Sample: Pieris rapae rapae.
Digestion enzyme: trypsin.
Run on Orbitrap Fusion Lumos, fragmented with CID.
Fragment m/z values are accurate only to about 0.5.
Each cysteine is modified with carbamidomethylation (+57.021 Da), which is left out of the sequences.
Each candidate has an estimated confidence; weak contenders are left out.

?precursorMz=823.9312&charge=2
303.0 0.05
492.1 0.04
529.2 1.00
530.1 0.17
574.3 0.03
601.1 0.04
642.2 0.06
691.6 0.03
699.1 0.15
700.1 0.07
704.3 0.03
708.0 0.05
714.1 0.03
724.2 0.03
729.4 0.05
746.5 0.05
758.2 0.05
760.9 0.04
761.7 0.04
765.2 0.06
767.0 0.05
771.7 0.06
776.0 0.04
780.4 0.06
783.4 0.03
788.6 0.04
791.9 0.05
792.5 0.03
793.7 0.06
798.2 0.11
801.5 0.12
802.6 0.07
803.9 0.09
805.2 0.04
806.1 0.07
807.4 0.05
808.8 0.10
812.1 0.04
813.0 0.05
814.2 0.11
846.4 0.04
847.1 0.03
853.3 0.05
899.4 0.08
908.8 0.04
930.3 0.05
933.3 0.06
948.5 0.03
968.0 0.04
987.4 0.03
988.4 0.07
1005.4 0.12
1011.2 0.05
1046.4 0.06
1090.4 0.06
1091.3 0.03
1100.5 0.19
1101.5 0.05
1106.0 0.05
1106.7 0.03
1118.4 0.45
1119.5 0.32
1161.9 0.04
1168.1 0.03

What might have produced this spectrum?
CVVEILSFGIPEQR
Chance of being right: 0.99

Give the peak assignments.
303.0  y2
529.2  y4
530.1  y4 isotope
601.1  b5
642.2  y5
699.1  y6
700.1  y6 isotope
783.4  b7-H2O
801.5  b7
802.6  b7 isotope
846.4  y7
930.3  b8-H2O
933.3  y8
948.5  b8
987.4  b9-H2O
1005.4  b9
1046.4  y9
1100.5  b10-H2O
1101.5  b10-H2O isotope
1118.4  b10
1119.5  b10 isotope